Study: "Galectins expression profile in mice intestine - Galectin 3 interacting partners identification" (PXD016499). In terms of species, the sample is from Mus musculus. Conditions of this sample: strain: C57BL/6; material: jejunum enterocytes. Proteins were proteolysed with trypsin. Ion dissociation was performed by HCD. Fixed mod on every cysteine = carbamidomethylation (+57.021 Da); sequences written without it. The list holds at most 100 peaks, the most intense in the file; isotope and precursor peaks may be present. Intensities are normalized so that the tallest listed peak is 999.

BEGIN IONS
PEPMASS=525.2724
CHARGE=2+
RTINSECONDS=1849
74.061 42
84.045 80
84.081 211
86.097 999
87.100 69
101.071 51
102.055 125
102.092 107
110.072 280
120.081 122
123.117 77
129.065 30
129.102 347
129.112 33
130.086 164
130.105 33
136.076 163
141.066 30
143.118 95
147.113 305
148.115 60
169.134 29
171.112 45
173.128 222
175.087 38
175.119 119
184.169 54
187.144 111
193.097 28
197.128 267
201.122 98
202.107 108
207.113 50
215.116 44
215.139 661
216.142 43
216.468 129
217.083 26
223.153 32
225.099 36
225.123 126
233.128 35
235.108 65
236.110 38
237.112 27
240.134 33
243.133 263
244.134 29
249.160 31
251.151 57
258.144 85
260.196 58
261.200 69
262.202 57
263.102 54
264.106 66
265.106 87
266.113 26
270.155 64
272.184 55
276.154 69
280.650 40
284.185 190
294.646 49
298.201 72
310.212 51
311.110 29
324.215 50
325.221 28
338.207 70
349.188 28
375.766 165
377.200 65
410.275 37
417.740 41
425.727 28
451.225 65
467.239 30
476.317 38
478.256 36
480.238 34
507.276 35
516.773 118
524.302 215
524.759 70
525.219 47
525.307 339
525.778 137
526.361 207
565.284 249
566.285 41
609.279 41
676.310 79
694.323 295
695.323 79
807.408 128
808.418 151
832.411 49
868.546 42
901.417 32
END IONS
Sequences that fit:
  ELIESTTEK, 99%
PTMs: none; Chemical formula: C44H76N10O19; Precursor error: +1.4 ppm; Intensity explained: 45%; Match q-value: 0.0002; Source protein: Protein mono-ADP-ribosyltransferase PARP14 (Parp14, Q2EMV9); Taxon: Mus musculus; Stretches of unproven order: E1-L2
Assignments: T immonium = 74.061, E-H2O immonium = 84.045, K-NH3 immonium = 84.081, L/I immonium = 86.097, L/I immonium isotope = 87.100, a1 = 102.055, y1-H2O = 129.102, y1-NH3 = 130.086, y1-H2O isotope = 130.105, y1 = 147.113, y1 isotope = 148.115, a2 = 215.139, a2 isotope = 216.142, b2-H2O = 225.123, b2 = 243.133, b2 isotope = 244.134, y2-H2O = 258.144, y2 = 276.154, b3-H2O = 338.207, y3 = 377.200, y4 = 478.256, y5 = 565.284, y5 isotope = 566.285, y6-H2O = 676.310, y6 = 694.323, y6 isotope = 695.323, y7 = 807.408